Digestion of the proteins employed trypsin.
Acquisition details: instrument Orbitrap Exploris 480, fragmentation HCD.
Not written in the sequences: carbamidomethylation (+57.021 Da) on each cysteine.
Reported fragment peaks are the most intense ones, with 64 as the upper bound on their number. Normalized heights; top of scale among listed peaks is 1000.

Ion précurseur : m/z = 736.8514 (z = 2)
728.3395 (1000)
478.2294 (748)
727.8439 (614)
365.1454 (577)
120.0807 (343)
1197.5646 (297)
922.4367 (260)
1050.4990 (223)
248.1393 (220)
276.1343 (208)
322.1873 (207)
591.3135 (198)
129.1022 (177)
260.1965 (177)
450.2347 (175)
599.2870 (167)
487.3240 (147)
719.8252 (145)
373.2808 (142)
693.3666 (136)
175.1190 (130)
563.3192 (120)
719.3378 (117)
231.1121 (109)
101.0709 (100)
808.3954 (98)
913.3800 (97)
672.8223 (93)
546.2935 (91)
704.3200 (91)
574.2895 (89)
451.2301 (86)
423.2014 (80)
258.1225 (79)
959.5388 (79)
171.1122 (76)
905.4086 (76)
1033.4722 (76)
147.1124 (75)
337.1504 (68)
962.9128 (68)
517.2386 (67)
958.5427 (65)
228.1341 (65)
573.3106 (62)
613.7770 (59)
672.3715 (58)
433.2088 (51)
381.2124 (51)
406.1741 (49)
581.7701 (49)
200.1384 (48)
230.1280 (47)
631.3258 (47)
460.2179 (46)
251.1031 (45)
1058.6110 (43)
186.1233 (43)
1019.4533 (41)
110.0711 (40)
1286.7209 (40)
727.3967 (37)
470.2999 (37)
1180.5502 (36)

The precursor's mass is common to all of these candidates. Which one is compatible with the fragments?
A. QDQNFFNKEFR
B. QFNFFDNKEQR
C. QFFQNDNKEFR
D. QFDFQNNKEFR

The answer is C, QFFQNDNKEFR. b and y ions matched in the spectrum: 5 for A, 6 for B, 12 for C and 8 for D.

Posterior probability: 0.99
Interpreted peaks:
* 728.3395 = precursor-NH3++
* 727.8439 = precursor-H2O++
* 120.0807 = immonium F
* 1197.5646 = y9
* 922.4367 = y7
* 1050.4990 = y8
* 248.1393 = a2
* 276.1343 = b2
* 322.1873 = y2
* 599.2870 = y9++
* 693.3666 = y5
* 175.1190 = y1
* 101.0709 = a1
* 808.3954 = y6
* 672.8223 = y10++
* 451.2301 = y3
* 423.2014 = b3
* 258.1225 = b2-H2O
* 905.4086 = y7-NH3
* 1033.4722 = y8-NH3
* 517.2386 = y8-NH3++
* 406.1741 = b3-NH3